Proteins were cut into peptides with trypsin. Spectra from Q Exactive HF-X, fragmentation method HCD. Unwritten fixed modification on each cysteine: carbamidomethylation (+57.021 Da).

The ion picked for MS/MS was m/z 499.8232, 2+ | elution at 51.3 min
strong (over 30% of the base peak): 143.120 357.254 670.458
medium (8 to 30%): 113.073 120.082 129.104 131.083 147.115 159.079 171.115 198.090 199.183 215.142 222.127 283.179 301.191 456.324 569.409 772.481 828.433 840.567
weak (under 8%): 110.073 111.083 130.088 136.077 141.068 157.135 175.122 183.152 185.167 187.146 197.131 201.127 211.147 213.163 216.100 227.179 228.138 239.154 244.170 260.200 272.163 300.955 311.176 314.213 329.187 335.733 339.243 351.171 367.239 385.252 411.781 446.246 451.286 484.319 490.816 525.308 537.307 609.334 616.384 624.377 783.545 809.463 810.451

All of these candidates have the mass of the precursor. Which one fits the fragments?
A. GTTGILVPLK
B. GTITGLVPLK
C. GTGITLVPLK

GTGITLVPLK, labeled C. Ion types: b and y; matched: 7 for A, 8 for B and 12 for C.

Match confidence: 0.99
Peak annotations: 147.12 (y1 +K) | 260.20 (y2 +L) | 357.25 (y3 +P) | 456.32 (y4 +V) | 569.41 (y5 +L) | 670.46 (y6 +T) | 335.73 (y6²⁺) | 783.55 (y7 +I) | 840.57 (y8 +G) | 159.08 (b2 +GT) | 216.10 (b3 +G) | 329.19 (b4 +I) | 129.10 (y1-H2O) | 130.09 (y1-NH3) | 339.24 (y3-H2O) | 411.78 (y8-H2O²⁺) | 141.07 (b2-H2O) | 198.09 (b3-H2O) | 311.18 (b4-H2O) | 525.31 (b6-H2O) | 624.38 (b7-H2O) | 131.08 (a2) | 301.19 (a4) | 490.82 (prec-H2O²⁺) | 143.12 (int GI-CO) | 171.12 (int GI) | 183.15 (int PL-CO) | 185.17 (int LV-CO) | 187.15 (int IT-CO) | 197.13 (int VP) | 211.15 (int PL) | 213.16 (int LV) | 215.14 (int IT) | 272.16 (int TGI) | 314.21 (int TLV) | 385.25 (int GITL)